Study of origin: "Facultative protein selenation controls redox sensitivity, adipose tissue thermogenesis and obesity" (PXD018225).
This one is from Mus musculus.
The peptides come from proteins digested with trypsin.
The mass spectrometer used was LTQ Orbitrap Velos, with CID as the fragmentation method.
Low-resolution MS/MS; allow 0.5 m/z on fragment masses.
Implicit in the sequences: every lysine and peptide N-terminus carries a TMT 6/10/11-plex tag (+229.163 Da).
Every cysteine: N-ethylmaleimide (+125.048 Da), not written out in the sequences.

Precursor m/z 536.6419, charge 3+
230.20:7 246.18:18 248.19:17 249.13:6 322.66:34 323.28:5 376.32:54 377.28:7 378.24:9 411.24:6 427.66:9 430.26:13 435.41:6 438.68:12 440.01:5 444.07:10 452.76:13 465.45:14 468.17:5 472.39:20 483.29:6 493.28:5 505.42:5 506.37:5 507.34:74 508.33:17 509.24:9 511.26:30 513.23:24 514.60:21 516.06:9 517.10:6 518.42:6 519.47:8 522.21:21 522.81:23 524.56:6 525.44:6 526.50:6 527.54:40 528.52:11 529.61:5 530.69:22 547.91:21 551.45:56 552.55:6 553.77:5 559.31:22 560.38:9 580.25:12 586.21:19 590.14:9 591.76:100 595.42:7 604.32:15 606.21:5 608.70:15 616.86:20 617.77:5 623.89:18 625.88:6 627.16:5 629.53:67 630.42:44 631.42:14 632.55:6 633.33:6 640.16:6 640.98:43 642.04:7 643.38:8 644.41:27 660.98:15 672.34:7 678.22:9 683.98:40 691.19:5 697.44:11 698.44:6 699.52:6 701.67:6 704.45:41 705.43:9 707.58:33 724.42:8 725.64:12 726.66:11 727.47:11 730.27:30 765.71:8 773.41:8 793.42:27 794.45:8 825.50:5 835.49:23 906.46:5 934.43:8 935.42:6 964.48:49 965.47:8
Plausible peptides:
  FTIIMEHMK	99%
PTMs: only the fixed ones
Precursor mass error: +3.6 ppm
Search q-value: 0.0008
Protein: Macrophage scavenger receptor types I and II (Msr1, P30204)
Protein positions: 115-123
Taxon: Mus musculus
Annotated peaks:
376.32  y1 +K
507.34  y2 +M
644.41  y3 +H
322.66  y3++
773.41  y4 +E
452.76  y5++ +M
704.45  b4
835.49  b5 +M
964.48  b6 +E
551.45  b7++ +H
530.69  parent-H2O+++
508.33  y2 isotope
705.43  b4 isotope
965.47  b6 isotope